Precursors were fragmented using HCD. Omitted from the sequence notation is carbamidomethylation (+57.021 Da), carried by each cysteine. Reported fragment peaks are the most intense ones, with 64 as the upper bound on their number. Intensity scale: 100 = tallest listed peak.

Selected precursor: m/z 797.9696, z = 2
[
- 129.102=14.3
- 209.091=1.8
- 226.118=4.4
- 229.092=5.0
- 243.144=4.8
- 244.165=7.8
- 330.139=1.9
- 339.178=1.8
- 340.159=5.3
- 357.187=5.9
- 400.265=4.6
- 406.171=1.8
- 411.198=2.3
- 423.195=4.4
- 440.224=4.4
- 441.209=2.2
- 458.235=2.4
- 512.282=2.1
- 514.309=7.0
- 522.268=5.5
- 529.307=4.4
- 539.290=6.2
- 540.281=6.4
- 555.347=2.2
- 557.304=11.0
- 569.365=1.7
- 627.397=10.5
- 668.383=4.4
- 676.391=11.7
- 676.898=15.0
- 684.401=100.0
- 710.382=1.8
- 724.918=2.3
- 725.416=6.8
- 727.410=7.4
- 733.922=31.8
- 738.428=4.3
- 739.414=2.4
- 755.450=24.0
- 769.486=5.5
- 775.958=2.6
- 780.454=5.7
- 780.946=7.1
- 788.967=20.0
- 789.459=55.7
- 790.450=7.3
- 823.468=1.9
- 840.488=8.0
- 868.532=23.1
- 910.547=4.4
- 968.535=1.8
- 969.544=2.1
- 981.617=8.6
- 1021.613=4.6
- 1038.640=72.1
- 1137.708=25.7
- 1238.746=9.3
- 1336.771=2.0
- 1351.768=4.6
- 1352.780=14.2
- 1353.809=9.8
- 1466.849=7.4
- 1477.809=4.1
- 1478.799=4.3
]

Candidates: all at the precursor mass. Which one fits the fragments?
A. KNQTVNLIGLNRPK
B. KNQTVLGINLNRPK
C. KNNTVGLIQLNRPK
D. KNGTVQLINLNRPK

Option C.

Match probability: 99%
Identified fragments: 244.165 is y2 | 400.265 is y3 | 514.309 is y4 | 627.397 is y5 | 755.450 is y6 | 868.532 is y7 | 981.617 is y8 | 1038.640 is y9 | 1137.708 is y10 | 1238.746 is y11 | 1352.780 is y12 | 676.898 is y12^2+ | 1466.849 is y13 | 733.922 is y13^2+ | 243.144 is b2 | 357.187 is b3 | 458.235 is b4 | 557.304 is b5 | 727.410 is b7 | 840.488 is b8 | 1351.768 is b12 | 676.391 is b12^2+ | 724.918 is b13^2+ | 129.102 is y1-18 | 738.428 is y6-17 | 1021.613 is y9-17 | 668.383 is y12-17^2+ | 725.416 is y13-17^2+ | 226.118 is b2-17 | 339.178 is b3-18 | 340.159 is b3-17 | 440.224 is b4-18 | 441.209 is b4-17 | 539.290 is b5-18 | 540.281 is b5-17 | 710.382 is b7-17 | 823.468 is b8-17 | 529.307 is a5 | 788.967 is p-18^2+ | 789.459 is p-17^2+ | 229.092 is internal NN | 330.139 is internal NNT